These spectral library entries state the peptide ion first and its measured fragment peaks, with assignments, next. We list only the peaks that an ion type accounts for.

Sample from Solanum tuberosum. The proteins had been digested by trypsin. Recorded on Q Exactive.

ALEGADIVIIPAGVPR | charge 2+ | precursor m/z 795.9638
596.352 <100%> (y6)
921.590 <96%> (y9)
822.520 <88%> (y8)
709.435 <49%> (y7)
157.133 <47%> (a2)
185.128 <43%> (b2)
1149.699 <34%> (y11)
1034.673 <27%> (y10)
557.256 <25%> (b6)
373.136 <22%> (internal EGAD)
272.172 <18%> (y2)
1277.757 <16%> (y13)
255.146 <15%> (y2-NH3)
670.340 <12%> (b7)
539.248 <12%> (b6-H2O)
325.188 <12%> (internal PAGV)
300.156 <11%> (internal LEG)
175.119 <11%> (y1)
314.171 <9%> (b3)
769.410 <8%> (b8)
258.110 <8%> (internal EGA)
Confidence: 99%

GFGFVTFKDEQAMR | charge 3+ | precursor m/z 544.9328
120.082 <100%> (imm F)
177.103 <92%> (a2)
205.098 <35%> (b2)
749.324 <28%> (y6)
877.419 <19%> (y7)
634.297 <14%> (y5)
1125.535 <12%> (y9)
1024.488 <12%> (y8)
221.129 <11%> (internal TF-CO)
262.119 <11%> (b3)
175.117 <11%> (y1)
505.255 <7%> (y4)
201.125 <6%> (internal VT)
304.166 <5%> (internal GFV)
276.171 <5%> (internal FK)
377.195 <5%> (y3)
173.129 <4%> (internal VT-CO)
405.213 <4%> (internal GFVT)
563.271 <3%> (y9²⁺)
306.157 <3%> (y2)
714.852 <2%> (y12²⁺)
183.113 <2%> (internal VT-H2O)
439.213 <2%> (y7²⁺)
249.124 <2%> (internal TF)
512.748 <2%> (y8²⁺)
Confidence: 99%

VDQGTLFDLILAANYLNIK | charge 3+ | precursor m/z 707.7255
906.504 <100%> (y8)
374.237 <84%> (y3)
835.467 <83%> (y7)
1019.589 <67%> (y9)
764.429 <53%> (y6)
876.409 <53%> (b8)
120.082 <51%> (imm F)
147.112 <49%> (y1)
185.127 <47%> (internal LA)
989.493 <41%> (b9)
136.076 <37%> (imm Y)
101.072 <34%> (imm Q)
391.197 <32%> (internal NYL)
650.388 <32%> (y5)
186.087 <26%> (internal QG)
614.315 <26%> (b6)
376.185 <26%> (internal LFD)
260.197 <25%> (y2)
349.151 <25%> (internal ANY)
971.480 <25%> (b9-H2O)
257.126 <21%> (internal AAN)
596.301 <20%> (b6-H2O)
263.103 <19%> (internal FD)
743.370 <18%> (b7-H2O)
Confidence: 99%